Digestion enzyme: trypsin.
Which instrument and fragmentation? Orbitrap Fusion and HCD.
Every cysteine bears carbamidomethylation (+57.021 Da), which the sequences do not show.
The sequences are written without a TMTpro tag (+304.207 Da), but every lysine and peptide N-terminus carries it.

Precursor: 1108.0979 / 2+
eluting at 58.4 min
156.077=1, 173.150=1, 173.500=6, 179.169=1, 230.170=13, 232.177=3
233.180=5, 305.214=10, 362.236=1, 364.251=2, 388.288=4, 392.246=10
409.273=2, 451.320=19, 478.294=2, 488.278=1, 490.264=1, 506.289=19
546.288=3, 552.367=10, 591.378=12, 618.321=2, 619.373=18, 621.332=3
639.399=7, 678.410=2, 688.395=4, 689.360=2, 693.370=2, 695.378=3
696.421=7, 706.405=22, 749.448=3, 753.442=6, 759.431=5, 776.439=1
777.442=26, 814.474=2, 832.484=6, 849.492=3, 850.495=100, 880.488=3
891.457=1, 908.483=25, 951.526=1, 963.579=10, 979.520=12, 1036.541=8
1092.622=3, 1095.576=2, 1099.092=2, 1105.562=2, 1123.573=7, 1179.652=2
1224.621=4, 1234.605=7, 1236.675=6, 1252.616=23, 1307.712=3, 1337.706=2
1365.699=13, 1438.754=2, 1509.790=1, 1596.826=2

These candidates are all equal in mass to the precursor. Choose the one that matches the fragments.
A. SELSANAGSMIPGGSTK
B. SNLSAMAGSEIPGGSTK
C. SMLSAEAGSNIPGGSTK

B. b and y ions matched in the spectrum: 10 for A, 25 for B and 10 for C.

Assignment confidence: 99%
Fragment matches:
mz,ion
451.320,y1
552.367,y2
639.399,y3
696.421,y4
753.442,y5
850.495,y6
963.579,y7
1092.622,y8
1179.652,y9
1236.675,y10
1307.712,y11
1438.754,y12
1509.790,y13
1596.826,y14
392.246,b1
506.289,b2
619.373,b3
706.405,b4
777.442,b5
908.483,b6
979.520,b7
1036.541,b8
1123.573,b9
1252.616,b10
1365.699,b11
678.410,y4-H2O
832.484,y6-H2O
488.278,b2-H2O
688.395,b4-H2O
759.431,b5-H2O
891.457,b6-NH3
1105.562,b9-H2O
1234.605,b10-H2O
364.251,a1
478.294,a2
591.378,a3
749.448,a5
880.488,a6
951.526,a7
1095.576,a9
1224.621,a10
1337.706,a11
1099.092,parent-H2O 2+
305.214,cleaved tag